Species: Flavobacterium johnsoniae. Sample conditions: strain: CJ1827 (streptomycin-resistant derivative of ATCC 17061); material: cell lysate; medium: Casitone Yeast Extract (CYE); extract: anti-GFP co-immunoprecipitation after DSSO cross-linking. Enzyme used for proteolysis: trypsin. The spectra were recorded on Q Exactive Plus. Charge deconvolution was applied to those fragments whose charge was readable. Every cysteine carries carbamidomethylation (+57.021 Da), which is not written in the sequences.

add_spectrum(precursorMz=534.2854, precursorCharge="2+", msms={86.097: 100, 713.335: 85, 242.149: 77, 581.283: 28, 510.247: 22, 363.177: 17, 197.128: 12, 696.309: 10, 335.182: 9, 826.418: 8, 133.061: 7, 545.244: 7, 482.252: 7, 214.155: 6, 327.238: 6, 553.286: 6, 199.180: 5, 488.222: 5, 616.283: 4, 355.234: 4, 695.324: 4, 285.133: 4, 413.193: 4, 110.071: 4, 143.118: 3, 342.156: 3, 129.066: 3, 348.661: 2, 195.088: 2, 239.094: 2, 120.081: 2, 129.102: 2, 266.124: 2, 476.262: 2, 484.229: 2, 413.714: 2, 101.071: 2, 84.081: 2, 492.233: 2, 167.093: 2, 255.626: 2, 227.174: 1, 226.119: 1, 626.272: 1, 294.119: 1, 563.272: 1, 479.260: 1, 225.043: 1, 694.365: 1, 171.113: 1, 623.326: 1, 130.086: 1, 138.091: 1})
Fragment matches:
* 713.335 = y7
* 826.418 = y8 +I
* 413.714 = y8²⁺
* 129.066 = b2 +GA
* 242.149 = b3 +I
* 355.234 = b4 +I
* 129.102 = y1-H2O
* 130.086 = y1-NH3
* 695.324 = y7-H2O
* 696.309 = y7-NH3
* 348.661 = y7-NH3²⁺
* 101.071 = a2
* 214.155 = a3
* 327.238 = a4
* 167.093 = internal HG-CO
* 195.088 = internal HG
* 199.180 = internal II-CO
* 227.174 = internal II
* 84.081 = Imm-K-NH3
* 86.097 = Imm-L/I
* 110.071 = Imm-H
Best candidate: GAIISNHGGNK (0.70)
Precursor neutral mass: 1066.556 Da